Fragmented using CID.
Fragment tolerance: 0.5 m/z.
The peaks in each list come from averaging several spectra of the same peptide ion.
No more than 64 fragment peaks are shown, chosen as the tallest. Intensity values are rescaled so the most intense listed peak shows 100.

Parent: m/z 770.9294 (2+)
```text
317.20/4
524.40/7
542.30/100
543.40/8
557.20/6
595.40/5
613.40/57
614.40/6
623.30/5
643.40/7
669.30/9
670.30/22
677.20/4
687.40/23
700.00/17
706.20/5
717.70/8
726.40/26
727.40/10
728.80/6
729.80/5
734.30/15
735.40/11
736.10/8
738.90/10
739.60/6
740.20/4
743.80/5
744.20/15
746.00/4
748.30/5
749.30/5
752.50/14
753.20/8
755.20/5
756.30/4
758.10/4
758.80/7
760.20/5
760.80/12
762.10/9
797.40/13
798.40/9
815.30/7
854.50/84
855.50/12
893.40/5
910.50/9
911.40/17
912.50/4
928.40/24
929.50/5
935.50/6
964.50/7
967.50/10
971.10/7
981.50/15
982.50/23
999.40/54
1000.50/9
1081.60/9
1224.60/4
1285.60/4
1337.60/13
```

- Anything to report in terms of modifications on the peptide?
  Affirmative: oxidation on M5.

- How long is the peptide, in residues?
  Peptide length = 16 residues.

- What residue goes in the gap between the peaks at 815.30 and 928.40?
  A difference of 113.10 is observed; it matches leucine or isoleucine (L/I), residue mass 113.08.

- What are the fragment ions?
  317.20	y(3)
542.30	y(5)
543.40	y(5) M+1
557.20	b(6)-NH3
613.40	y(6)
614.40	y(6) M+1
643.40	y(13)^2
669.30	b(7)-H2O
670.30	b(7)-NH3
687.40	b(7)
700.00	y(14)^2
726.40	y(7)
727.40	y(7) M+1
744.20	b(8)
762.10	precursor-H2O^2
797.40	y(8)
815.30	b(9)
854.50	y(9)
855.50	y(9) M+1
910.50	b(10)-H2O
911.40	b(10)-NH3
912.50	b(10)-NH3 M+1
928.40	b(10)
929.50	b(10) M+1
967.50	y(10)
981.50	b(11)-H2O
982.50	b(11)-NH3
999.40	b(11)
1000.50	b(11) M+1
1081.60	y(11)
1224.60	b(13)
1285.60	y(13)
1337.60	b(14)

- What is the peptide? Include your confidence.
  AALGM[Oxidation]NIGALAPQLGK
Confidence: firm
Lower-ranked matches: none close

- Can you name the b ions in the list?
  b7, b8, b9, b10, b11, b13 and b14.

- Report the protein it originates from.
  Protein phosphatase PP2A regulatory subunit A (paa1, Q9UT08), residues 341 to 356.

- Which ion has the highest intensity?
  Assignment for m/z 542.30: y(5), i.e. the last 5 residues (PQLGK), charge 1+.

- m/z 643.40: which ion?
  The annotation at m/z 643.40 is y(13)^2, which stands for the last 13 residues (GMNIGALAPQLGK), charge 2+.